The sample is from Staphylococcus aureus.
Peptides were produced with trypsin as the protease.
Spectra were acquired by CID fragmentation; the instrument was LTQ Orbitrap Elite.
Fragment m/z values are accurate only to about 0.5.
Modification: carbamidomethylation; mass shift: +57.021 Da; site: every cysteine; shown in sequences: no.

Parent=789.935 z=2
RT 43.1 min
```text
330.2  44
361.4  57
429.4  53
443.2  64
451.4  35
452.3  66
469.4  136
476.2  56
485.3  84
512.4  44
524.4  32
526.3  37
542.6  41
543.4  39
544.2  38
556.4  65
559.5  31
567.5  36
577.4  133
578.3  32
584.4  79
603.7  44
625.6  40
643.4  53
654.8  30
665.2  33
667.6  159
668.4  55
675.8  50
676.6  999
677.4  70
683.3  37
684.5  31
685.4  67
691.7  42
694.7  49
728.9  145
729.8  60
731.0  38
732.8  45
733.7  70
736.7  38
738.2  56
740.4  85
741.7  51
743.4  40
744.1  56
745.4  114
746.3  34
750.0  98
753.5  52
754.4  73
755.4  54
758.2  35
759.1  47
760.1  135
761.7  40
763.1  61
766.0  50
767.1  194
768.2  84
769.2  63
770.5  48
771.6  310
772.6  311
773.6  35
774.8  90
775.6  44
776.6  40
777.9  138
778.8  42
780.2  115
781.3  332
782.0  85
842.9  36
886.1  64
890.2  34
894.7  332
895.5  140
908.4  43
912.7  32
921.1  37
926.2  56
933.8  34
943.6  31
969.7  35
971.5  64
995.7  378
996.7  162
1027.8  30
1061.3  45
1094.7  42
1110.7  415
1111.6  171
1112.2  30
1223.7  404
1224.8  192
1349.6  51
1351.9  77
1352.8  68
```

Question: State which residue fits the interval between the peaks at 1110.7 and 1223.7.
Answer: The step is 113.0; leucine or isoleucine (L/I) has residue mass 113.1 and matches it.

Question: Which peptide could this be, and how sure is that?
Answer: NIKLDTPLQAYFR
Est. probability: 99%

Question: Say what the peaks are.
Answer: 676.6 is y11(2+); 1110.7 is y9; 1223.7 is y10; 995.7 is y8; 781.3 is precursor-H2O(2+); 894.7 is y7; 1224.8 is y10+i; 1111.6 is y9+i; 996.7 is y8+i; 469.4 is b4; 485.3 is y3; 584.4 is b5; 1351.9 is y11; 1352.8 is y11+i; 685.4 is b6; 452.3 is b4-NH3; 1094.7 is b10; 567.5 is b5-NH3; 451.4 is b4-H2O

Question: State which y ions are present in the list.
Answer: y3, y7, y8, y9, y10 and y11.

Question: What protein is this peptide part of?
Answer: Iron-sulfur cluster assembly SufBD family protein SAV0846 (SAV0846, Q99VF9), residues 191 to 203.

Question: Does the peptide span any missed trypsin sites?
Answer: Missed cleavages: 1; C-terminal to K3.

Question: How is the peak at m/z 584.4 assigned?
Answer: That peak, m/z 584.4, is b5: the first 5 residues (NIKLD), charge 1+.